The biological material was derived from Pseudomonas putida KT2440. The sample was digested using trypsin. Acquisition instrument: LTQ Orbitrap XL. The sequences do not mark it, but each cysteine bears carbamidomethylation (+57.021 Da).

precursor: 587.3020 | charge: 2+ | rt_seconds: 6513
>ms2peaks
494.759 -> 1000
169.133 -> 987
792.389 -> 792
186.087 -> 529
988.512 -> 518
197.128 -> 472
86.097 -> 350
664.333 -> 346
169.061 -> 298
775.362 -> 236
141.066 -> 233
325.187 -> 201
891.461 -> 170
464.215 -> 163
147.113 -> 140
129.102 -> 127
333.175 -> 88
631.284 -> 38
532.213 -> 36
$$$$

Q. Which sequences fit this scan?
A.
- ANPVQTVMGEK, probability 99%

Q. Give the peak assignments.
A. y9++ 494.76, int PV-CO 169.13, y7 792.39, b2 186.09, y9 988.51, int PV 197.13, y6 664.33, b2-NH3 169.06, y7-NH3 775.36, int PVQ 325.19, y8 891.46, y4 464.22, y1 147.11, y1-H2O 129.10, y3 333.18

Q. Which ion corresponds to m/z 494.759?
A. m/z 494.759 is due to y9++, that is, the last 9 residues (PVQTVMGEK), charge 2+.

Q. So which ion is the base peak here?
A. Ion y9++ is the peak at m/z 494.759: the last 9 residues (PVQTVMGEK), charge 2+.

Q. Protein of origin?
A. Branched-chain amino acid ABC transporter, periplasmic amino acid-binding protein (BraC-like) (PP_4867, Q88DF8), residues 337 to 347.